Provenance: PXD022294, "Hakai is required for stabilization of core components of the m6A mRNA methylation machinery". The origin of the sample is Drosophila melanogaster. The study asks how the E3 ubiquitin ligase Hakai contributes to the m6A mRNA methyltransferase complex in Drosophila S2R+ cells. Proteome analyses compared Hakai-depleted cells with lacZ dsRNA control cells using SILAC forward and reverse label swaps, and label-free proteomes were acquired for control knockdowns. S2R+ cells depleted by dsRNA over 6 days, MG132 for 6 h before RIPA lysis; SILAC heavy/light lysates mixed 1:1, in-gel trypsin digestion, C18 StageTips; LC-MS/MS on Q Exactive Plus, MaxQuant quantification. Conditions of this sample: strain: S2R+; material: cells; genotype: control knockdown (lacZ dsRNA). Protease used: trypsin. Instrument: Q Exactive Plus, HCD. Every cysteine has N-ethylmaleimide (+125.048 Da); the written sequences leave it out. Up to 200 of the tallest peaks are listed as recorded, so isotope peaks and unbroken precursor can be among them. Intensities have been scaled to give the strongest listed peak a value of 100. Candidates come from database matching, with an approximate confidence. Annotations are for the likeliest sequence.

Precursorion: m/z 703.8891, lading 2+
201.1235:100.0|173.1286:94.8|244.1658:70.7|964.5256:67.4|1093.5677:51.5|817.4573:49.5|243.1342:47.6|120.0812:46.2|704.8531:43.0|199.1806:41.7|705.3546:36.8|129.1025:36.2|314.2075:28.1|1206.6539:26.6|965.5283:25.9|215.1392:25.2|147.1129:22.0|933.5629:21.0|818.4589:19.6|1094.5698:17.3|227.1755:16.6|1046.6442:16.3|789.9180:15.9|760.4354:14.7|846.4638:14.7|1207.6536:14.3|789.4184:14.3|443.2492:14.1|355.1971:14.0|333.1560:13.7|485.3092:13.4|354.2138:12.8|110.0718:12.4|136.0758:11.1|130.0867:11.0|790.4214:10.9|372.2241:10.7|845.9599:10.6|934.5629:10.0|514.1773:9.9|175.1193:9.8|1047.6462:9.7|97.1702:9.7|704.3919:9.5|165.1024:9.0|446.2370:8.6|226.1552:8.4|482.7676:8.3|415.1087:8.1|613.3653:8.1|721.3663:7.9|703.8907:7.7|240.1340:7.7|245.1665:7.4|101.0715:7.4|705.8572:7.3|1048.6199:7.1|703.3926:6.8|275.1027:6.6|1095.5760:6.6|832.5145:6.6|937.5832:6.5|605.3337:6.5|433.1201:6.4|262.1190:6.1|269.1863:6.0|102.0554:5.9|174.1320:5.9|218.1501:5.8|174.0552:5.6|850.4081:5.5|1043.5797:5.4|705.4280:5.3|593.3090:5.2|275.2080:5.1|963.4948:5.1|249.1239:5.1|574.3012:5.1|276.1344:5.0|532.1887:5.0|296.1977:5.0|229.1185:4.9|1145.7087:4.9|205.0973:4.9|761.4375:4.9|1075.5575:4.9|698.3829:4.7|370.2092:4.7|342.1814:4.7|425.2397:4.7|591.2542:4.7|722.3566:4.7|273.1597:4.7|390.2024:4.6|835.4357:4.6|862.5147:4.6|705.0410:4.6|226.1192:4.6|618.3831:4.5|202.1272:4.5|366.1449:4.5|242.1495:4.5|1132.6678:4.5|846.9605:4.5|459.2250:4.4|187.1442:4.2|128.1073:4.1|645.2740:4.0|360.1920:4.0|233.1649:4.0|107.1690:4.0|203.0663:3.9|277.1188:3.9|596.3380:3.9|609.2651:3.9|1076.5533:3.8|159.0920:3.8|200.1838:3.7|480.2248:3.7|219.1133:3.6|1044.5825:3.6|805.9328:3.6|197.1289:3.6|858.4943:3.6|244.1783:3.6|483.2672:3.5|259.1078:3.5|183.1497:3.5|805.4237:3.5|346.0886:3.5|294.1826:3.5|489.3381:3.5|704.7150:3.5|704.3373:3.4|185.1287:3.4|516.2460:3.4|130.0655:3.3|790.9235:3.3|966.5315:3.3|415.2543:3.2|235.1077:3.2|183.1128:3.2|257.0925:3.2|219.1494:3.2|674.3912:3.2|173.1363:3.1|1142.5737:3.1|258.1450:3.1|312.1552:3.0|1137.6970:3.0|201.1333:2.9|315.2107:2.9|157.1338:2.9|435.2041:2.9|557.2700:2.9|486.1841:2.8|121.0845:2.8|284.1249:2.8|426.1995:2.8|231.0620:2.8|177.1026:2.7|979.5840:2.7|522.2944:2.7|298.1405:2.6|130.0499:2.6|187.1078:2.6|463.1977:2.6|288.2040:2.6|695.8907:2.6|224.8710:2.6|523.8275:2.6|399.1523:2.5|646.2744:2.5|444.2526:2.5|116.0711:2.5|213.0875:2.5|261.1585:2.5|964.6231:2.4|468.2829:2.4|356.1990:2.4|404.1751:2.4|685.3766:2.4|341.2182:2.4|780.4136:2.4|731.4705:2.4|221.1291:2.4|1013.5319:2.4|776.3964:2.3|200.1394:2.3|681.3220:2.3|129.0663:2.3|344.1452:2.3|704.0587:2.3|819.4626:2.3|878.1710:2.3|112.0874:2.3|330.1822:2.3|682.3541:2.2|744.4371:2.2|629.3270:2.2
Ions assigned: 147.1129 [y1], 244.1658 [y2], 372.2241 [y3], 485.3092 [y4], 613.3653 [y5], 760.4354 [y6], 817.4573 [y7], 964.5256 [y8], 482.7676 [y8++], 1093.5677 [y9], 1206.6539 [y10], 201.1235 [b2], 314.2075 [b3], 443.2492 [b4], 129.1025 [y1-H2O], 130.0867 [y1-NH3], 226.1552 [y2-H2O], 354.2138 [y3-H2O], 355.1971 [y3-NH3], 468.2829 [y4-NH3], 596.3380 [y5-NH3], 1075.5575 [y9-H2O], 183.1128 [b2-H2O], 296.1977 [b3-H2O], 425.2397 [b4-H2O], 629.3270 [b6-H2O], 776.3964 [b7-H2O], 173.1286 [a2], 415.2543 [a4], 703.8907 [parent++], 177.1026 [int FG-CO], 199.1806 [int II-CO], 205.0973 [int FG], 215.1392 [int IE-CO], 226.1192 [int QP], 227.1755 [int II], 242.1495 [int QL], 243.1342 [int IE], 249.1239 [int EF-CO], 259.1078 [int EF-H2O], 276.1344 [int FQ], 277.1188 [int EF], 333.1560 [int GFQ], 370.2092 [int QLQ], 390.2024 [int IEF], 446.2370 [int GFQL], 480.2248 [int FGFQ], 101.0715 [imm. Q], 102.0554 [imm. E], 120.0812 [imm. F], 121.0845 [imm. F isotope], 174.1320 [a2 isotope], 200.1838 [int II-CO isotope], 202.1272 [b2 isotope], 245.1665 [y2 isotope], 315.2107 [b3 isotope], 356.1990 [y3-NH3 isotope], 444.2526 [b4 isotope], 483.2672 [y8++ isotope], 704.3919 [parent++ isotope], 761.4375 [y6 isotope], 818.4589 [y7 isotope], 819.4626 [y7 2nd isotope], 965.5283 [y8 isotope], 966.5315 [y8 2nd isotope], 1076.5533 [y9-H2O isotope], 1094.5698 [y9 isotope], 1095.5760 [y9 2nd isotope], 1207.6536 [y10 isotope]
Candidate: SIIEFGFQLQPK
Posterior probability: 0.99
PTMs: none | Formula: C67H103N15O18 | Mass error: +2.2 ppm | Matched intensity: 61% | Bond coverage: 10 of 11 | Residues the ladder does not order: S1-I2